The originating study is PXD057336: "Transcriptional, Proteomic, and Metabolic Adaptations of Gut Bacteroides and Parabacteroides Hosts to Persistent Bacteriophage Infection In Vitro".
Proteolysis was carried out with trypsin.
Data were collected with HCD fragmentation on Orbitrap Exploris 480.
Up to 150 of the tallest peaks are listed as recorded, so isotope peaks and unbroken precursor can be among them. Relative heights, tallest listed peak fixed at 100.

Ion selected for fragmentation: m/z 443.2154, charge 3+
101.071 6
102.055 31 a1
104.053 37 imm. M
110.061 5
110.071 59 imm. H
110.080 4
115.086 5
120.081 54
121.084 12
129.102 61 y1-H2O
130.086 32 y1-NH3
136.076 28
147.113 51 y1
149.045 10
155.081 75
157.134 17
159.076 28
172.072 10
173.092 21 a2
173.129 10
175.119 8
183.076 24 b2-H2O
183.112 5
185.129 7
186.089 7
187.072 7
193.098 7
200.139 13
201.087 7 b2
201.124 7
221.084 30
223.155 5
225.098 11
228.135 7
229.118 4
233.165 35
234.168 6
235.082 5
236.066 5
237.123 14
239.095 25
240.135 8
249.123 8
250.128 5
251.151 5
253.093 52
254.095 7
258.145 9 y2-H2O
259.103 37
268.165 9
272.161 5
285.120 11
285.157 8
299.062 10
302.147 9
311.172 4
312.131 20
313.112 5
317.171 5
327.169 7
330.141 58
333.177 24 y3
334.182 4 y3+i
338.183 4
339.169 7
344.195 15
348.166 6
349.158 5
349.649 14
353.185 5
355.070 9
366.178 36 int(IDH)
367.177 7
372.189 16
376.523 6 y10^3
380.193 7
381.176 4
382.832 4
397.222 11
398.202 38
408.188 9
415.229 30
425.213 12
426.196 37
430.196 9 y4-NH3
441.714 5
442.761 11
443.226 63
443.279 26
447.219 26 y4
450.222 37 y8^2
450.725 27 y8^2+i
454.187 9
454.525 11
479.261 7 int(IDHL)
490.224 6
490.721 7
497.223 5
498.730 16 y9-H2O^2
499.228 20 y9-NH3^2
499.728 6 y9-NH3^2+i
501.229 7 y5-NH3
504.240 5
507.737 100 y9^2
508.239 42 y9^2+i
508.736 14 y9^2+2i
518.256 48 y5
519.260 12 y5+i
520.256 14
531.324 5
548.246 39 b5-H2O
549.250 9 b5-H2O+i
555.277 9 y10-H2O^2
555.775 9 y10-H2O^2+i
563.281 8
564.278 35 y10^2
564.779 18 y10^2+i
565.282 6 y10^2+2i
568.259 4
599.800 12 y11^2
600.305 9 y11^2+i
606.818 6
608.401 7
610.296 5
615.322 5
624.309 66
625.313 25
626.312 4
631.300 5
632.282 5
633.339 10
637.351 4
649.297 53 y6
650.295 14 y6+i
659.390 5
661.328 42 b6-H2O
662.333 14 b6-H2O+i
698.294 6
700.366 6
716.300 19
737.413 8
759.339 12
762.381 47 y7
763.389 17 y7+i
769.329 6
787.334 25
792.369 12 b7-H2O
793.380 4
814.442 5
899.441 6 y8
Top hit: EAIDHLMANGEK [0.99]
PTMs: none
Formula: C55H90N16O20S
Error: +0.4 ppm
Explained intensity: 44%
Cleavages seen: 10 of 11
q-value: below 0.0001
Residues whose order the peaks leave open: G10-E11